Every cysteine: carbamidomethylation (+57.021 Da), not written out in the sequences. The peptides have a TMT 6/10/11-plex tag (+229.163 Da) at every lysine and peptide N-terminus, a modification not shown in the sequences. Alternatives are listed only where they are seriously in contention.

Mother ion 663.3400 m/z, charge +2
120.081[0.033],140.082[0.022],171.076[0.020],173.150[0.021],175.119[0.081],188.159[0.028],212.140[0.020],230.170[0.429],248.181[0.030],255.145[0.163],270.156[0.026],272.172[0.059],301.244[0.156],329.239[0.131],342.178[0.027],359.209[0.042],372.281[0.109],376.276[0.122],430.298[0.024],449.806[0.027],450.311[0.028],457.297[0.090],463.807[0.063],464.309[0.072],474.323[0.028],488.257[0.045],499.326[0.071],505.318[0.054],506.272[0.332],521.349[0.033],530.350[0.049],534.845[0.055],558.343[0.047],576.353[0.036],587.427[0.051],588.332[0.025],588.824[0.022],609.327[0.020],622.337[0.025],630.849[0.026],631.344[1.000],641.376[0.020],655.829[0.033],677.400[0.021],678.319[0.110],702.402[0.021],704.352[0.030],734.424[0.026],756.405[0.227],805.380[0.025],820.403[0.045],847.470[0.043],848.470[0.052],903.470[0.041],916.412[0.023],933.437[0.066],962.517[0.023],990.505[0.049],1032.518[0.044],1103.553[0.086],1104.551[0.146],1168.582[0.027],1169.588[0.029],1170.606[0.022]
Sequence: VQTM(ox)DFSPR [very high, 99%]
Mods: oxidation on M4
Molecular formula: C54[13C]4H93N14[15N]O18S
Theoretical neutral mass: 1324.6648 Da
Error: +0.5 ppm
Share of listed intensity explained: 62%
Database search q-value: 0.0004
Protein: U3 small nucleolar RNA-associated protein 18 homolog (Utp18, Q5SSI6)
Species: Mus musculus
Precursor neutral mass: 1324.665 Da
Residues the ladder does not order: M4-D5, F6-S7
Interpreted peaks:
175.119 → y1+
272.172 → y2+
506.272 → y4+
329.239 → b1+
457.297 → b2+
558.343 → b3+
820.403 → b5+
255.145 → y2-NH3+
342.178 → y3-NH3+
488.257 → y4-H2O+
805.380 → y7-CH4SO+
933.437 → y8-CH4SO+
756.405 → b5-CH4SO+
990.505 → b7-CH4SO+
301.244 → a1+
530.350 → a3+
631.344 → prec-CH4SO++
120.081 → immonium F
230.170 → whole tag

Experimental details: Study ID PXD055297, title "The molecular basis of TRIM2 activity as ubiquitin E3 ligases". The study's record names Homo sapiens and Mus musculus. The sample: method: TMT isobaric labelling, high pH reversed-phase fractionation, nanoLC-MS/MS DDA; fraction: fraction 11. Proteins were digested with trypsin. How were the ions fragmented? By HCD.